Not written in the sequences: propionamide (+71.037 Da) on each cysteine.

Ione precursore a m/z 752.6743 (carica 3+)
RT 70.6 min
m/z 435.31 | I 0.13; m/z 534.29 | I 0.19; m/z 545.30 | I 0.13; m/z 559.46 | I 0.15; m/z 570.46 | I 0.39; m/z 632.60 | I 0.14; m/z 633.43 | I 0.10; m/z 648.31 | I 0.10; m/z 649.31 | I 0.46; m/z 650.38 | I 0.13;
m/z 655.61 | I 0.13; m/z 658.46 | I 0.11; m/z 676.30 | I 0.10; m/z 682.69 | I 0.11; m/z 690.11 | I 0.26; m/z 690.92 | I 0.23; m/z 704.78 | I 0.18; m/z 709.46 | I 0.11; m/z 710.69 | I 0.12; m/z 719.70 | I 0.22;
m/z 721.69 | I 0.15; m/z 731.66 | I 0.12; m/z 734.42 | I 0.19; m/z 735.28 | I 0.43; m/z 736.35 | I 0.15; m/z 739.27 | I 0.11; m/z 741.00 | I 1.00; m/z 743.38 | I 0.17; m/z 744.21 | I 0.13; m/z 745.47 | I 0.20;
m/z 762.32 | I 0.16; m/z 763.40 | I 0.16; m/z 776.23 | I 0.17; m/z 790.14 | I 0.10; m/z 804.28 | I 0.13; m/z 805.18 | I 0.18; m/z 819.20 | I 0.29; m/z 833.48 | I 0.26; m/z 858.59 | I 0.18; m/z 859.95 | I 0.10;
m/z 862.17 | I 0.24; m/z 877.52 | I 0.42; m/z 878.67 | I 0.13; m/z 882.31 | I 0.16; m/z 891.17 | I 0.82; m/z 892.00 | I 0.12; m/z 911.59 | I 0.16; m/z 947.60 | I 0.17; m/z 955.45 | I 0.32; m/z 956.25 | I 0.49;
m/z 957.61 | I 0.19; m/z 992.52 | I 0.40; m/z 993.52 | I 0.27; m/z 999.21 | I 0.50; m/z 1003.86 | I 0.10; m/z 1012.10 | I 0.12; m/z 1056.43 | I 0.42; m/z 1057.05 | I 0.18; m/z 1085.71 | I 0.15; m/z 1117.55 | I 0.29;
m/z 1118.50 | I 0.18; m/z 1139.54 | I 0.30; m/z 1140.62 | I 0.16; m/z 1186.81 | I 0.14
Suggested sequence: GSDSEDDLKGLFDDLDVNSSK
Confidence: 0.99
Could also be: none
Molecular formula: C93H146N24O41
Share of listed intensity explained: 48%
Cleavages seen: 14 of 20
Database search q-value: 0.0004
Residues whose order the peaks leave open: G1-S2, D7-K9, G10-L11, N18-S19, S20-K21
Marked peaks:
- 891.17: y16 2+
- 999.21: y18 2+
- 649.31: y6
- 877.52: y8
- 1056.43: y19 2+
- 992.52: y9
- 570.46: y10 2+
- 955.45: y17 2+
- 1139.54: y10
- 1117.55: b11
- 993.52: y9 isotope
- 833.48: y15 2+
- 862.17: b16 2+
- 534.29: y5
- 1118.50: b11 isotope
- 1140.62: y10 isotope
- 762.32: y7
- 911.59: b17 2+
- 559.46: b11 2+
- 435.31: y4
- 655.61: y12 2+
- 650.38: y6 isotope
- 804.28: b15 2+
- 878.67: y8 isotope
- 1012.10: b19 2+

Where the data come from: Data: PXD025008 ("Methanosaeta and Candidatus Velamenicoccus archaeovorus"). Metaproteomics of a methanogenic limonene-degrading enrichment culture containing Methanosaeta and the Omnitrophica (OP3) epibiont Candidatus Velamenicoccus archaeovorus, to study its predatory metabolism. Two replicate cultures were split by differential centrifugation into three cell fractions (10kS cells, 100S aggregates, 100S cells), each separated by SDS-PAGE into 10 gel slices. Sample details: run type: fraction series; organism: Methanosaeta and Candidatus Velamenicoccus archaeovorus (enrichment culture); material: cells; medium: methanogenic medium with limonene as carbon source; fraction: gel slice 01. The proteins underwent trypsin digestion. Instrument used: LTQ Orbitrap Velos. Fragmentation used: CID. Low-resolution MS/MS; allow 0.5 m/z on fragment masses.